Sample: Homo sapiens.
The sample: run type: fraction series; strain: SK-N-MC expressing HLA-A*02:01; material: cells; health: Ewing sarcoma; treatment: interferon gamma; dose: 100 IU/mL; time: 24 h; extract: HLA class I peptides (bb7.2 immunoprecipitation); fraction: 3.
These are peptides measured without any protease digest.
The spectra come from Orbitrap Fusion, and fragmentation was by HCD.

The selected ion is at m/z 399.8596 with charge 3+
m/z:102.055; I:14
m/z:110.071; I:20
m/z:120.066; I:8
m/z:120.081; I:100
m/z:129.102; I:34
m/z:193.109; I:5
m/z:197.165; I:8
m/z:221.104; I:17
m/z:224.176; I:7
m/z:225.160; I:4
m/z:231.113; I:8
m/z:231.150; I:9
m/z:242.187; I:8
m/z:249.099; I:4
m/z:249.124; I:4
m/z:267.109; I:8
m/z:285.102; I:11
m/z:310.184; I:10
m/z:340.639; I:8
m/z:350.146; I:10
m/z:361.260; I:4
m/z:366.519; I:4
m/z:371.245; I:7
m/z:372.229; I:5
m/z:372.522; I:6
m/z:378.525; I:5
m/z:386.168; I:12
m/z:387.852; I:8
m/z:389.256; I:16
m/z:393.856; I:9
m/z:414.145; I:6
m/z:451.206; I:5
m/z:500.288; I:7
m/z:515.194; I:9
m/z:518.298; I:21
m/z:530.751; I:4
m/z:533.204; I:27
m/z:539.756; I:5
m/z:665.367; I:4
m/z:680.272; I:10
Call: KLFEFM[Oxidation]HET
Estimated confidence: 99%
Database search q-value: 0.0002
Organism: Homo sapiens
Stretches of unproven order: K1-L2, H7-E8
Fragment matches: 120.081 -> imm F, 533.204 -> y4, 518.298 -> b4, 110.071 -> imm H, 389.256 -> b3, 102.055 -> y1-18, 386.168 -> y3, 285.102 -> int(M[Oxidation]H), 680.272 -> y5, 515.194 -> y4-18, 393.856 -> precursor-18^3, 267.109 -> y4^2, 340.639 -> y5^2, 242.187 -> b2, 120.066 -> y1, 371.245 -> b3-18, 224.176 -> b2-18, 500.288 -> b4-18, 414.145 -> int(M[Oxidation]HE), 378.525 -> precursor-64^3, 372.229 -> b3-17, 539.756 -> b8^2, 225.160 -> b2-17, 361.260 -> a3, 530.751 -> b8-18^2, 665.367 -> b5